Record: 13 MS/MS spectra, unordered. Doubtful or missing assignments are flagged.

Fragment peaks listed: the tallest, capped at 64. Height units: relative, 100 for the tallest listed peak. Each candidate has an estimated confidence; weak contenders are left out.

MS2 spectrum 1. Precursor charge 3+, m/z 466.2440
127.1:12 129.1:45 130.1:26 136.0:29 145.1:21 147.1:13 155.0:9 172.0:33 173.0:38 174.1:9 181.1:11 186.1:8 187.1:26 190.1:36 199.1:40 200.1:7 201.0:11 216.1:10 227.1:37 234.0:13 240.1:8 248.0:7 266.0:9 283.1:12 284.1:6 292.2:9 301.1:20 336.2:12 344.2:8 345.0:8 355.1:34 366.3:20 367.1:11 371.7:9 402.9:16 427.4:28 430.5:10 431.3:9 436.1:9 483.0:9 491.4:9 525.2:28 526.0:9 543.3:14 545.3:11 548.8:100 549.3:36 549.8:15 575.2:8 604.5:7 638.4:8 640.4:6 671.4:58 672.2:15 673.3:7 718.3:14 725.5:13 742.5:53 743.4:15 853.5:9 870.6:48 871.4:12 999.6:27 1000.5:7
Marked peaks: 548.8 y10²⁺ | 671.4 y6 | 742.5 y7 | 870.6 y8 | 129.1 y1-H2O | 173.0 b2 | 999.6 y9 | 145.1 a2 | 301.1 b3 | 743.4 y7+i | 725.5 y7-NH3 | 147.1 y1 | 871.4 y8+i | 336.2 y6²⁺ | 283.1 b3-H2O | 155.0 b2-H2O | 436.1 y8²⁺ | 853.5 y8-NH3 | 371.7 y7²⁺ | 491.4 y9-H2O²⁺ | 575.2 b11²⁺ | 1000.5 y9+i
Best candidate: N[Deamidated]GQPEQAPLRGTK, probability 0.65; else NGQ[Deamidated]PEQAPLRGTK, probability 0.25

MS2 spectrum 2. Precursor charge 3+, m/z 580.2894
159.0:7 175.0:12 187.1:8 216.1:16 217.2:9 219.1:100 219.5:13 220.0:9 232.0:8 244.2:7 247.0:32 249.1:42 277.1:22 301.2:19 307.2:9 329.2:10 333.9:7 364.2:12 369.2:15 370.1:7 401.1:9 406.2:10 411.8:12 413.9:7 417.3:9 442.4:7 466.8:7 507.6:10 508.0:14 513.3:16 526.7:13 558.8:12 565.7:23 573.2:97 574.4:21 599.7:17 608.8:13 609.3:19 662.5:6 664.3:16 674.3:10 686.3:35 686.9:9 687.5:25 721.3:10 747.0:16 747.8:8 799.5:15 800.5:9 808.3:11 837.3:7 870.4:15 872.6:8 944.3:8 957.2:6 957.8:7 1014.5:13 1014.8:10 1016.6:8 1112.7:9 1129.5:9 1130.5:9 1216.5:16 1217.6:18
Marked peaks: 219.1 a2 | 573.2 y5 | 686.3 y6 | 247.0 b2 | 565.7 y11²⁺ | 574.4 y5+i | 599.7 y12-H2O²⁺ | 664.3 y13-H2O²⁺ | 1216.5 y12 | 747.0 y14²⁺ | 799.5 y7 | 870.4 y8 | 369.2 y3 | 508.0 y10²⁺ | 608.8 y12²⁺ | 1014.5 y10 | 175.0 y1 | 406.2 y12³⁺ | 1129.5 y11 | 800.5 y7+i | 232.0 y2
Best candidate: FVFESN[Deamidated]GSALIGFHGR, probability 0.98
Calculated mass: 1737.8475 Da; Share of listed intensity explained: 51%; Bond coverage: 11 of 15

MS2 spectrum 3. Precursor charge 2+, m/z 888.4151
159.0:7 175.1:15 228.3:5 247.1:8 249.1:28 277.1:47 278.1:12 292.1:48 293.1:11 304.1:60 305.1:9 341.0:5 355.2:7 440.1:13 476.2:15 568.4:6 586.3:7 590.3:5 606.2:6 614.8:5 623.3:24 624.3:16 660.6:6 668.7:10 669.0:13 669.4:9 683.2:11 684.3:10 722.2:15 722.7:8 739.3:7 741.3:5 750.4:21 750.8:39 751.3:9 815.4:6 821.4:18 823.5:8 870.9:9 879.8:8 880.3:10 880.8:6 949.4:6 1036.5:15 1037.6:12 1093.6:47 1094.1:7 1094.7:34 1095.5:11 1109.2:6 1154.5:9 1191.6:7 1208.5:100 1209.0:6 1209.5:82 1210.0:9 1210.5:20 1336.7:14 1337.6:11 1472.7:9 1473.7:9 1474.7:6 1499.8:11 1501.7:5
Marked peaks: 1208.5 y11 | 304.1 y2 | 1093.6 y10 | 277.1 b2 | 750.8 y13²⁺ | 249.1 a2 | 623.3 y5 | 821.4 y7 | 175.1 y1 | 1036.5 y9 | 476.2 y4 | 722.2 b6-H2O or y6 | 1336.7 y12 | 440.1 b3 | 669.0 y12²⁺ | 1037.6 y9+i | 1499.8 y13 | 683.2 b5 | 1337.6 y12+i | 1472.7 b13 | 1473.7 b13+i | 1191.6 y11-NH3 | 606.2 y5-NH3 | 949.4 y8 | 568.4 b4 | 741.3 y13-H2O²⁺
Best candidate: FEYKN[Deamidated]GSQVVFGDER, probability 0.98
Calculated mass: 1774.8162 Da; Share of listed intensity explained: 54%; Bond coverage: 11 of 14

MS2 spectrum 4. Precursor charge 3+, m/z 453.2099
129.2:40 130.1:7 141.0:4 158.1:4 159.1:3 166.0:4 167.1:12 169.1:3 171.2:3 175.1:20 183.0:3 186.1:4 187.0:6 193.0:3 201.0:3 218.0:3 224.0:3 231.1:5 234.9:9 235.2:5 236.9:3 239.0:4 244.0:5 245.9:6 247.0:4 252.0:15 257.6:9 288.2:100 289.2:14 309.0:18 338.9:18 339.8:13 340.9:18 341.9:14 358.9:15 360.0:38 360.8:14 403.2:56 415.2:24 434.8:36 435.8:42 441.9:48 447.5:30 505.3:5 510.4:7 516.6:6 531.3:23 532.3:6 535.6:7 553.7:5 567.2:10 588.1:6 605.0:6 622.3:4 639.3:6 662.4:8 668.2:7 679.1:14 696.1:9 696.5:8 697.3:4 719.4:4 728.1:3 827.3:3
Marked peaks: 288.2 y2 | 403.2 y3 | 447.5 prec-H2O³⁺ | 415.2 y9³⁺ | 531.3 y4 | 175.1 y1 | 252.0 b2 | 567.2 b4 | 696.1 b5 | 662.4 y5 | 532.3 y4+i | 553.7 y8²⁺ | 622.3 y9²⁺ | 158.1 y1-NH3 | 224.0 a2 | 827.3 b6
Best candidate: NHE[Carbamidomethyl]EEMKDLR, probability 0.25; else NHEE[Carbamidomethyl]EMKDLR, probability 0.25; else NHEEE[Carbamidomethyl]MKDLR, probability 0.10; else NHEEEM[Carbamidomethyl]KDLR, probability 0.10

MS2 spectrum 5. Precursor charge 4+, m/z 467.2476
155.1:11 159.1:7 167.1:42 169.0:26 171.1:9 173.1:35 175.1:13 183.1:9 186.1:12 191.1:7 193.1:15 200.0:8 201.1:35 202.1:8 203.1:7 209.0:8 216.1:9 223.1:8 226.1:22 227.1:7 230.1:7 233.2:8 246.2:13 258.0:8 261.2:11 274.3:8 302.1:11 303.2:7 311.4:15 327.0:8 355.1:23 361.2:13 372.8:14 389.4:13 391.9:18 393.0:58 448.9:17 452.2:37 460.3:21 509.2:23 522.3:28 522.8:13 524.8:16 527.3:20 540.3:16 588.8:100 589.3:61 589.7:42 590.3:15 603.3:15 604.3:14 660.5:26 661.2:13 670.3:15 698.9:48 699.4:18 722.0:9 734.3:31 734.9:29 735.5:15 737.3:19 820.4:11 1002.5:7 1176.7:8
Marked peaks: 588.8 y9²⁺ | 393.0 y9³⁺ | 698.9 y11²⁺ | 452.2 b5-H2O | 201.1 b2 | 173.1 a2 | 734.3 y12²⁺ | 509.2 b6-H2O | 460.3 y7²⁺ | 527.3 b6 | 540.3 y8²⁺ | 670.3 y10²⁺ | 246.2 y2 | 302.1 b3 | 183.1 b2-H2O | 274.3 a3 | 1176.7 y9
Best candidate: AETPAGYPC[Carbamidomethyl]IRPIH[Carbamidomethyl]VK, probability 0.60; else AETPAGYPC[Carbamidomethyl]IRPIHVK[Carbamidomethyl], probability 0.05

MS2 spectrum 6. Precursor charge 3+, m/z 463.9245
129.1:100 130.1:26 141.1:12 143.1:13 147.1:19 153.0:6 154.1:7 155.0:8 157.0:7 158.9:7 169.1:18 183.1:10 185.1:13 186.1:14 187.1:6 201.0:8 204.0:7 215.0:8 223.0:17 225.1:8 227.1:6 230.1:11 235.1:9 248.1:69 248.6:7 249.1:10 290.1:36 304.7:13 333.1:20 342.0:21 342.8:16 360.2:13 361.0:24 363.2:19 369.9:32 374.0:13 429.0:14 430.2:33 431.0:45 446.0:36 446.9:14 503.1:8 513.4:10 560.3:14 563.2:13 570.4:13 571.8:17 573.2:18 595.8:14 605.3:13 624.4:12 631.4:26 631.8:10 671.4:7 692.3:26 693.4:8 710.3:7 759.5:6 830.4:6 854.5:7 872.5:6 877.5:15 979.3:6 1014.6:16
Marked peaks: 129.1 y1-H2O | 248.1 y2 | 430.2 y7-H2O²⁺ | 631.4 y11²⁺ | 692.3 y6 | 363.2 y3 | 147.1 y1 | 571.8 b10²⁺ | 877.5 y7 | 595.8 y10²⁺ | 560.3 y9²⁺ | 374.0 y9³⁺ | 605.3 y5 | 183.1 b2-NH3 | 693.4 y6+i
Best candidate: KAALEK[Carbamidomethyl]SLEDTK, probability 0.65; else KAALE[Carbamidomethyl]KSLEDTK, probability 0.05

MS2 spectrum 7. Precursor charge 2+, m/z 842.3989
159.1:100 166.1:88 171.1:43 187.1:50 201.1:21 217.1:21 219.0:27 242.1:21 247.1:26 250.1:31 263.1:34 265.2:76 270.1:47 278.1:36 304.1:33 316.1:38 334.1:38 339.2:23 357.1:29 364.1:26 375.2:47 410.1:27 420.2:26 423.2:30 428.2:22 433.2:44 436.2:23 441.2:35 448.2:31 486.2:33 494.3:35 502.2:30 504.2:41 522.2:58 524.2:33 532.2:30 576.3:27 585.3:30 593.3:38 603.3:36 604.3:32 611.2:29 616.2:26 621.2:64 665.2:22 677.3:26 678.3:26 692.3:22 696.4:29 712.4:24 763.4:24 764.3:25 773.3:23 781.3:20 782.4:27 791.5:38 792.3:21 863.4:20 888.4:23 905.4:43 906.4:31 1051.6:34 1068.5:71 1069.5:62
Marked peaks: 159.1 b2 | 166.1 y1 | 265.2 y2 | 1068.5 b10 | 621.2 b6 | 522.2 b5 | 375.2 b4 | 905.4 b9 | 504.2 b5-H2O | 593.3 a6 | 791.5 b8 | 603.3 b6-H2O | 906.4 b9+i | 357.1 b4-H2O | 616.2 y5 | 247.1 y2-H2O | 678.3 b7 | 763.4 a8 | 773.3 b8-H2O | 436.2 y4-NH3 | 888.4 b9-NH3 | 242.1 b3-H2O
Best candidate: ASTDFVGLNYYTSVF, probability 0.99
Calculated mass: 1682.7828 Da; Share of listed intensity explained: 42%; Bond coverage: 10 of 14; Peptide ends: one end was not made by the enzyme

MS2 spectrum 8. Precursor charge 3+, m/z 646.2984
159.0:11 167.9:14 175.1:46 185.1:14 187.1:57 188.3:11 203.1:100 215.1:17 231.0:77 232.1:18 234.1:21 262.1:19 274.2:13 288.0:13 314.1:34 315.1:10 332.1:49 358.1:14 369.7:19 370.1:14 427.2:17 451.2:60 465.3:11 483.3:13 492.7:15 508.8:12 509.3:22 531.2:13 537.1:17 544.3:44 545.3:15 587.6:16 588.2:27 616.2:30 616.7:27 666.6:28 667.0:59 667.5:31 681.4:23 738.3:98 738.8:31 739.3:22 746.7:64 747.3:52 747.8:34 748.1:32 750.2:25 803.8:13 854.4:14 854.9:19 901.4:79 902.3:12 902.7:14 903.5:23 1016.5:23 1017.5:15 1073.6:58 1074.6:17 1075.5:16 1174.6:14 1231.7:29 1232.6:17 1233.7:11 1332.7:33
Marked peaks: 203.1 a2 | 738.3 y7 | 901.4 y8 | 231.0 b2 | 746.7 y14²⁺ | 451.2 y8²⁺ | 667.0 y13²⁺ | 1073.6 y10 | 187.1 y3²⁺ | 332.1 b3 | 175.1 y1 | 544.3 y5 | 314.1 b3-H2O | 1332.7 y13 | 616.2 y12²⁺ | 1231.7 y12 | 681.4 y6 | 1016.5 y9 | 903.5 b9-H2O | 369.7 y7²⁺ | 1232.6 y12+i | 427.2 b4-H2O | 537.1 y10²⁺ | 1074.6 y10+i | 587.6 y11²⁺ | 545.3 y5+i | 1017.5 y9+i | 1174.6 y11 | 854.4 y16²⁺ | 274.2 y2 | 803.8 y15²⁺ | 508.8 y9²⁺ | 902.3 y8+i
Best candidate: TETLC[Carbamidomethyl]TGTGN[Deamidated]YGHGNVVR, probability 0.99
Calculated mass: 1935.8745 Da; Share of listed intensity explained: 66%; Bond coverage: 15 of 17

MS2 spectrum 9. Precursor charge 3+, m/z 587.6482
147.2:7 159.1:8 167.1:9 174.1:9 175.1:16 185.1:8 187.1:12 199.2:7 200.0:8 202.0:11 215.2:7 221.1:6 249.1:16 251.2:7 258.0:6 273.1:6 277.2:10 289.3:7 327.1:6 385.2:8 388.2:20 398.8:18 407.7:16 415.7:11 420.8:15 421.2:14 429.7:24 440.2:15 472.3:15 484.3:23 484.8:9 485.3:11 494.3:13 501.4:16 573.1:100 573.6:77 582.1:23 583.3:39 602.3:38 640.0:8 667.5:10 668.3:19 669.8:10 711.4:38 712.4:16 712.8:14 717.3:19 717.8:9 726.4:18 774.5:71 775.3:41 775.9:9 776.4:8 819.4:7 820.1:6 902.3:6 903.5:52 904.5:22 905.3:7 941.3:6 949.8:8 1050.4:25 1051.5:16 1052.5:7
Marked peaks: 774.5 y7 | 903.5 y8 | 775.3 y7+i | 583.3 b5 | 602.3 y5 | 711.4 b6 | 1050.4 y9 | 429.7 b7²⁺ | 484.3 b4 | 904.5 y8+i | 388.2 y3 | 717.3 y6 | 712.4 b6+i | 1051.5 y9+i | 501.4 y4 | 175.1 y1 | 494.3 b8²⁺ | 289.3 y2 | 251.2 y4²⁺
Best candidate: [Delta:H(2)C(2)]-TRAEVKFEGDTLVNR, probability 0.30

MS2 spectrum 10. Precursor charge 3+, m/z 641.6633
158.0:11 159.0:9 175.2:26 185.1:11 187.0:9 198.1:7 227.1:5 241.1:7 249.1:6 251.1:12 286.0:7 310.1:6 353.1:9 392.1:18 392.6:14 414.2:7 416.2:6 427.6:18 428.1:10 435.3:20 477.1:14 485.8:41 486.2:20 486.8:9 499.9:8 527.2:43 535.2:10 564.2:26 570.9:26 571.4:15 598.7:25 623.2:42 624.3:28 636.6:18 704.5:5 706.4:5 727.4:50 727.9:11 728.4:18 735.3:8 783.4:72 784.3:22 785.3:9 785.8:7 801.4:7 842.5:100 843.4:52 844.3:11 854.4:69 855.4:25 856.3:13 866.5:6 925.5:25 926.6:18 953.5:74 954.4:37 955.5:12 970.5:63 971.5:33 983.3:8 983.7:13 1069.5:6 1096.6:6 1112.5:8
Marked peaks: 842.5 y6 | 953.5 b8 | 783.4 b6 | 854.4 b7 | 970.5 y7 | 843.4 y6+i | 727.4 y5 | 485.8 y7²⁺ | 954.4 b8+i | 971.5 y7+i | 564.2 y4 | 570.9 y9²⁺ | 175.2 y1 | 598.7 b10²⁺ | 855.4 b7+i | 784.3 b6+i | 435.3 y3 | 427.6 b7²⁺ | 392.1 b6²⁺ | 158.0 y1-NH3 | 535.2 y8²⁺ | 353.1 b3 | 785.8 y12²⁺ | 1069.5 y8
Best candidate: [Delta:H(2)C(2)]-LGRWEDAVKDYEFLR, probability 0.65

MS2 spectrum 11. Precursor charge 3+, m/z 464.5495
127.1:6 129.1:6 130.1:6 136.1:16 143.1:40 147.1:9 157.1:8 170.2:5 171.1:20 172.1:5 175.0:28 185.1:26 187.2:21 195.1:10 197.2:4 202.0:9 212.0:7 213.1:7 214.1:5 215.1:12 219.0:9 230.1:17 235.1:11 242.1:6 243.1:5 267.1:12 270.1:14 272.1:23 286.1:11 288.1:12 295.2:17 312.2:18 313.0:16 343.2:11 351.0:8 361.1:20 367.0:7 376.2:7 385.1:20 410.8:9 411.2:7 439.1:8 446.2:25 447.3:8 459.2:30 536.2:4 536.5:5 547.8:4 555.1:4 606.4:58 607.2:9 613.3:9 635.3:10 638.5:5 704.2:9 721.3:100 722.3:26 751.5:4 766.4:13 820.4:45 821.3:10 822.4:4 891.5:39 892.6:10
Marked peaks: 721.3 y5 | 606.4 y4 | 820.4 y6 | 891.5 y7 | 459.2 y3 | 175.0 y1 | 722.3 y5+i | 446.2 y7²⁺ | 385.1 b4-NH3 | 312.2 y2 | 230.1 b2 | 295.2 y2-NH3 | 270.1 b3-NH3 | 821.3 y6+i | 892.6 y7+i | 202.0 a2 | 410.8 y6²⁺ | 157.1 y1-H2O or y2²⁺ | 213.1 b2-NH3 | 212.0 b2-H2O
Best candidate: DNGDVAVDFFHR, probability 0.99
Calculated mass: 1390.6266 Da; Share of listed intensity explained: 52%; Bond coverage: 8 of 11; Peptide ends: one end was not made by the enzyme

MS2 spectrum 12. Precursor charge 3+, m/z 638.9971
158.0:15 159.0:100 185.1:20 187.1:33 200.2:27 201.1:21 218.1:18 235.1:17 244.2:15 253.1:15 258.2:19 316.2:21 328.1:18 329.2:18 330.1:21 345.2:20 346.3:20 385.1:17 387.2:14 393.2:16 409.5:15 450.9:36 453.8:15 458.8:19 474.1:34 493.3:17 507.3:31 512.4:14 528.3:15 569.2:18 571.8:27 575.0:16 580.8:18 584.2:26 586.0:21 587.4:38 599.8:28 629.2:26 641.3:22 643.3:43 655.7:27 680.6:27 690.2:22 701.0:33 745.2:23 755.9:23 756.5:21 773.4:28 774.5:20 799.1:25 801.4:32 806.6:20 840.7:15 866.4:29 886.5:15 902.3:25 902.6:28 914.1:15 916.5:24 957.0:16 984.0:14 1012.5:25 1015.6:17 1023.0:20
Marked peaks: 159.0 a2 | 643.3 a6 | 587.4 y5 | 450.9 b8²⁺ | 474.1 y4 | 187.1 b2 | 801.4 y14²⁺ | 507.3 b9²⁺ | 773.4 y7 | 902.6 y8 | 200.2 y2-H2O | 571.8 b10²⁺ | 629.2 b11²⁺ | 641.3 y6-NH3 | 346.3 y3 | 329.2 y3-NH3 | 218.1 y2 | 1015.6 y9 | 393.2 b7²⁺
Best candidate: DAKN[Deamidated]KLNDLEDALQQAK, probability 0.50; else DAKNKLN[Deamidated]DLEDALQQAK, probability 0.45
Protein's organism: Homo sapiens

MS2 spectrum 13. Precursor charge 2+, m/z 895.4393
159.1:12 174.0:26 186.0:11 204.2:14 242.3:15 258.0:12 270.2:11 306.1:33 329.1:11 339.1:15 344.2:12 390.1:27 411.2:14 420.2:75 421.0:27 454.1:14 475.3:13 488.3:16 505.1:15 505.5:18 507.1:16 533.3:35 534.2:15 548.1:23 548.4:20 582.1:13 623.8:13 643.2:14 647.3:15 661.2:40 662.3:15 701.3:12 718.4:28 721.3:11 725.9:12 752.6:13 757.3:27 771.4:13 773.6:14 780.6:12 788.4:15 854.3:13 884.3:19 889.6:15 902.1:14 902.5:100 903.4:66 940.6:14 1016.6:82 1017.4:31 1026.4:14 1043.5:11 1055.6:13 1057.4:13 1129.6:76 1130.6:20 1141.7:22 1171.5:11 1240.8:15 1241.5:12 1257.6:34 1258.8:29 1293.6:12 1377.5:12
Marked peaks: 902.5 y10 | 1016.6 y11 | 1129.6 y12 | 420.2 b3 | 903.4 y10+i | 661.2 b5 or y7 | 533.3 b4 | 1257.6 y13 | 306.1 b2 | 1017.4 y11+i | 1258.8 y13+i | 718.4 y8 | 390.1 y4 | 421.0 b3+i | 757.3 b6-NH3 | 548.1 y6 | 1130.6 y12+i | 788.4 y9-NH3 | 534.2 b4+i | 505.1 a4 | 643.2 b5-H2O | 204.2 y2 | 1055.6 b9-NH3 | 701.3 y8-NH3
Best candidate: SW[Dioxidation]NIQINPSGLGTGEGK, probability 0.90
Calculated mass: 1788.8642 Da; Share of listed intensity explained: 60%; Bond coverage: 10 of 16; Protein's organism: Arabidopsis thaliana

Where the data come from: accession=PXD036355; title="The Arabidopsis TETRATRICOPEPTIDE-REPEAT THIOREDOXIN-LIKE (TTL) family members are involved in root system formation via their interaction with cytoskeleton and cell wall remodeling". This one is from Arabidopsis thaliana. Protease for the digest: trypsin. Run on Orbitrap Fusion. MS2 resolution: low (0.5 m/z tolerance).